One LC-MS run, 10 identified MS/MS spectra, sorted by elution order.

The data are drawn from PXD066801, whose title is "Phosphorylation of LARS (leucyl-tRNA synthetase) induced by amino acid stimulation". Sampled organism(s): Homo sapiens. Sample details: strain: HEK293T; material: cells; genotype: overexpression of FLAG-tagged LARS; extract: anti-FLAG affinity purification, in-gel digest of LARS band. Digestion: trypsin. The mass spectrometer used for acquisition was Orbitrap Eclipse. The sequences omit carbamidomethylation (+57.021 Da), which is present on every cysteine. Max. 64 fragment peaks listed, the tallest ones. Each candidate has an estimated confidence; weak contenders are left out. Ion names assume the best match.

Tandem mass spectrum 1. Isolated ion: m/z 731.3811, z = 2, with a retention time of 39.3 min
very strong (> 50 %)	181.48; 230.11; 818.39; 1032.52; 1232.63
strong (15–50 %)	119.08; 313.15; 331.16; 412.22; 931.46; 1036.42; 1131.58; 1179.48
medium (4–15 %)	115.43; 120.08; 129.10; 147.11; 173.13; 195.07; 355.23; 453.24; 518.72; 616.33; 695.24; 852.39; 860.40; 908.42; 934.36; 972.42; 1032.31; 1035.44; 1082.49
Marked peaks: y1-H2O 129.10 | y1 147.11 | b2 230.11 | b3-H2O 313.15 | b3 331.16 | b4-H2O 412.22 | y6 616.33 | y8 818.39 | y9 931.46 | y10 1032.52 | y11 1131.58 | y12 1232.63
Putative peptide: TQTVTISDNANAVK (prob. 0.90)
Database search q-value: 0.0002
Source protein: Protein 4.1 (EPB41, P11171)
Location: 734-747
Species: Homo sapiens
Order taken from the database: T1-Q2, S7-D8, N9-V13

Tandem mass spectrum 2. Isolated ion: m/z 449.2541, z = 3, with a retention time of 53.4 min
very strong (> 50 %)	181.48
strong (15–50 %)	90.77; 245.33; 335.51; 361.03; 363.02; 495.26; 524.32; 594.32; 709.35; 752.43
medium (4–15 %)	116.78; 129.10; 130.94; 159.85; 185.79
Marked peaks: y1-H2O 129.10 | y4 495.26 | b6 524.32 | y5 594.32 | y6 709.35 | b8 752.43
Putative peptide: KPVAGALDVSFNK (prob. 0.90)
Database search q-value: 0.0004
Source protein: COP9 signalosome complex subunit 8 (COPS8, Q99627)
Location: 166-178
Species: Homo sapiens
Order taken from the database: K1-A6, S10-K13

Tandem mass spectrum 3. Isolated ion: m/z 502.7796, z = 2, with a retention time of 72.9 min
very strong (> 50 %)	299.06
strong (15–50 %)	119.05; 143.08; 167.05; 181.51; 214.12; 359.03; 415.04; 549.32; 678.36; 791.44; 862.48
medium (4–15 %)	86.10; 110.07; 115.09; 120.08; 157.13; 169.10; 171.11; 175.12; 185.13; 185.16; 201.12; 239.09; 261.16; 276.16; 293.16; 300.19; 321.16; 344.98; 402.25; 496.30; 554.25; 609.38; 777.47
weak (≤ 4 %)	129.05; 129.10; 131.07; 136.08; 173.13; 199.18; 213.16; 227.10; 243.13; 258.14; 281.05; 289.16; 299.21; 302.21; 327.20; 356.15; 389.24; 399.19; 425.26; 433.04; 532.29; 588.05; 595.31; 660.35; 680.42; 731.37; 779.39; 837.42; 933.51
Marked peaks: immonium L/I 86.10 | a2 115.09 | immonium F 120.08 | b2 143.08 | y1 175.12 | b3 214.12 | y2 289.16 | a4 299.21 | b4 327.20 | y3 402.25 | y4-NH3 532.29 | y4 549.32 | y5-H2O 660.35 | y5 678.36 | y6 791.44 | y7 862.48 | y8 933.51
Putative peptide: AAALEFLNR (prob. 0.99)
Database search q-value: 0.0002
Source protein: Stress-induced-phosphoprotein 1 (STIP1, P31948)
Location: 79-87
Species: Homo sapiens
Order taken from the database: none

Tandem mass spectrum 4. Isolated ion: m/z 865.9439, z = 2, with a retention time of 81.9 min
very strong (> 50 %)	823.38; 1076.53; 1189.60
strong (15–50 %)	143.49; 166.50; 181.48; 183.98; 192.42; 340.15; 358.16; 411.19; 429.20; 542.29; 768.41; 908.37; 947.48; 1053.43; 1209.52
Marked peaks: b3-H2O 340.15 | b3 358.16 | b4-H2O 411.19 | b4 429.20 | b5 542.29 | y8 947.48 | y9 1076.53 | y10 1189.60
Putative peptide: ELDALLEQQNTIESK (prob. 0.90)
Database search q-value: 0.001
Source protein: Conserved oligomeric Golgi complex subunit 4 (COG4, Q9H9E3)
Location: 59-73
Species: Homo sapiens
Order taken from the database: E1-D3, Q8-K15

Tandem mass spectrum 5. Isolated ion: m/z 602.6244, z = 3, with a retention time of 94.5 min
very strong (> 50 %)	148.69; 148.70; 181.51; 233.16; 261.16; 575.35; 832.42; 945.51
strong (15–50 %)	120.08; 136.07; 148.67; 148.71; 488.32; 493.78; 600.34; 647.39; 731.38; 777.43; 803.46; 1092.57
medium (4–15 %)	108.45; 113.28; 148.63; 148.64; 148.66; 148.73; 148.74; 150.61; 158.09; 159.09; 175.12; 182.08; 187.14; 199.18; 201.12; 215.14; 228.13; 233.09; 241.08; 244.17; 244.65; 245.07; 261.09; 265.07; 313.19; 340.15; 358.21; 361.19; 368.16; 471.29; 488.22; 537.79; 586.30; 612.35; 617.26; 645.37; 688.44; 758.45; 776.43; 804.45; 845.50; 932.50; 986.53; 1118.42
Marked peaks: y1-NH3 158.09 | y1 175.12 | a2 233.09 | b2 261.09 | y4-NH3 471.29 | b4 488.22 | y4 488.32 | y5 575.35 | y10-H2O^2 586.30 | b5 617.26 | y6 688.44 | y7 803.46 | y8 932.50 | b9 1118.42
Putative peptide: MEVQEQEEDISSLIR (prob. 0.99)
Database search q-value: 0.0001
Source protein: DNA-dependent protein kinase catalytic subunit (PRKDC, P78527)
Location: 3218-3232
Species: Homo sapiens
Order taken from the database: M1-E2, V3-Q4, Q6-E7, S12-I14
Another precursor seems to contribute: LFLTMEINPK, 2+, precursor 603.33. Ions: y2 244.17 | b2 261.16 | y3 358.21 | y5 600.34 | y6 731.38 | y7 832.42 | y8 945.51 | y9 1092.57

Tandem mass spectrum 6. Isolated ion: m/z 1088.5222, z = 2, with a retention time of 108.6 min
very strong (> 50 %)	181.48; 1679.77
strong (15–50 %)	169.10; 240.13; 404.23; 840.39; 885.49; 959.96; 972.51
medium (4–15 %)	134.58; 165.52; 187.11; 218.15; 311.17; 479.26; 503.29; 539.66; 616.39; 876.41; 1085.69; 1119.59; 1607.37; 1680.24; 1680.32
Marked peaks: b2-H2O 169.10 | b2 187.11 | y2 218.15 | b3-H2O 240.13 | int(APAA) 311.17 | y3 404.23 | b6-H2O 479.26 | y4 503.29 | y5 616.39 | y15^2 840.39 | y8 885.49 | y18^2 959.96 | y9 972.51 | y10 1119.59 | y15 1679.77
Putative peptide: SVAPAAPTSCDFSPGDLVWAK (prob. 0.98)
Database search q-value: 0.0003
Source protein: DNA mismatch repair protein Msh6 (MSH6, P52701)
Location: 79-99
Species: Homo sapiens
Order taken from the database: S1-V2, P4-A6, P7-D11, P14-D16, A20-K21

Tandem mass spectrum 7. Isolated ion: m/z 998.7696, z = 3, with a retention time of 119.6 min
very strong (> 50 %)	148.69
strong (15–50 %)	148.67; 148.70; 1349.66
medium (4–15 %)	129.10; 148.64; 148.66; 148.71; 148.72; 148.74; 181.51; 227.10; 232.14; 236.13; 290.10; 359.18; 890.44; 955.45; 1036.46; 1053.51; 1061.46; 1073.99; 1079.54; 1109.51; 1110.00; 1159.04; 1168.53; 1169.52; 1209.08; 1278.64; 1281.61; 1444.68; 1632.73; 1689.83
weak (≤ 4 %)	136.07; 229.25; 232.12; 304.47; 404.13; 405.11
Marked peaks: y1-H2O 129.10 | immonium Y 136.07 | b3 290.10 | y7 890.44 | y8 1053.51 | y16^2 1073.99 | y17^2 1109.51 | y18^2 1159.04 | y10 1281.61 | y11 1444.68
Putative peptide: SSDECVVALCDQWYLDYGEENWKK (prob. 0.90)
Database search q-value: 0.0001
Source protein: Leucine--tRNA ligase, cytoplasmic (LARS1, Q9P2J5)
Location: 518-541
Species: Homo sapiens
Order taken from the database: S1-D3, E4-V6, L9-W13, L15-D16, G18-K24

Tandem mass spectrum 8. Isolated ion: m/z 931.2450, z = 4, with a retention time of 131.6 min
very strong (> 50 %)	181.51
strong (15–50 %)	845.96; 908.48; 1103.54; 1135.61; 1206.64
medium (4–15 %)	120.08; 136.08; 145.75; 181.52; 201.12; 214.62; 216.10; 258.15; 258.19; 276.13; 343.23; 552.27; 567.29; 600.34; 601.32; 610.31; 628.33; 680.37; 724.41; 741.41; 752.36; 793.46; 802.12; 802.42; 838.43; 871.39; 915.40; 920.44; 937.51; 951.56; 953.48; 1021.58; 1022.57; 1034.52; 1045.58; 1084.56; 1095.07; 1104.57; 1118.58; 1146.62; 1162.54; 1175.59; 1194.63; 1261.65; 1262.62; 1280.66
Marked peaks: immonium F 120.08 | immonium Y 136.08 | b2 201.12 | b3 258.15 | y4 567.29 | y5 680.37 | y12^2 724.41 | y6 793.46 | y7 908.48 | y8 1021.58 | y9-NH3 1118.58 | y9 1135.61 | b22^2 1194.63 | y10 1206.64
Putative peptide: LSGLTTNVVDIILAHHFGQEELQANLDLIQTYR (prob. 0.90)
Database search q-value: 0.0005
Source protein: Protein NDRG3 (NDRG3, Q9UGV2)
Location: 178-210
Species: Homo sapiens
Order taken from the database: L1-S2, L4-E21, Q30-R33

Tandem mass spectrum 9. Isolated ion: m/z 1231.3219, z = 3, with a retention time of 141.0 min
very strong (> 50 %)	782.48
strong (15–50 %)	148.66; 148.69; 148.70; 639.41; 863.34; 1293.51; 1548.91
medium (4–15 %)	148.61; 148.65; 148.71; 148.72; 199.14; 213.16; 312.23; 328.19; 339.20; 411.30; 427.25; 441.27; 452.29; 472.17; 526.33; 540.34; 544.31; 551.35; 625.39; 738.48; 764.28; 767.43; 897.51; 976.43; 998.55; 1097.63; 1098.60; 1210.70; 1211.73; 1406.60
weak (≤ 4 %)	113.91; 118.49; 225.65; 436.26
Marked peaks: b2 199.14 | b3 312.23 | int(LVD) 328.19 | int(PLQ) 339.20 | b4 411.30 | int(VLVD) 427.25 | int(PPQL) 436.26 | int(IPLQ) 452.29 | int(PGDSD) 472.17 | b5 526.33 | b6 639.41 | b7 738.48 | y7 782.48 | y8 897.51 | y9 998.55 | y10 1097.63 | y11 1210.70 | y14 1548.91
Putative peptide: VVLVDLVPGDSDYEVISDDIPLQLVTDPPQLTVK (prob. 0.90)
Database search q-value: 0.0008
Source protein: DBF4-type zinc finger-containing protein 2 (ZDBF2, Q9HCK1)
Location: 1525-1558
Species: Homo sapiens
Order taken from the database: P8-I20, P21-Q23, P28-K34

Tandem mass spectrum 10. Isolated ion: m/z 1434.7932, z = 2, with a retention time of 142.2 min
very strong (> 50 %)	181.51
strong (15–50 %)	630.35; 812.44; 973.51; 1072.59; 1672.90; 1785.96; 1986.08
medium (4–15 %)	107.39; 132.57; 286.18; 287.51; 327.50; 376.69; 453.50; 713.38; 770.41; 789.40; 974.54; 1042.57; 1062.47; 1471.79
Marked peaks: b3 286.18 | y5 630.35 | b8 713.38 | b9 812.44 | y8 973.51 | y9 1072.59 | y15 1672.90 | y16 1785.96 | y18 1986.08
Putative peptide: TALLDAAGVASLLTTAEVVVTEIPKEEK (prob. 0.90)
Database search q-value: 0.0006
Source protein: 60 kDa heat shock protein, mitochondrial (HSPD1, P10809)
Location: 527-554
Species: Homo sapiens
Order taken from the database: T1-L3, L4-G8, S11-L12, T14-V19, T21-I23, P24-K28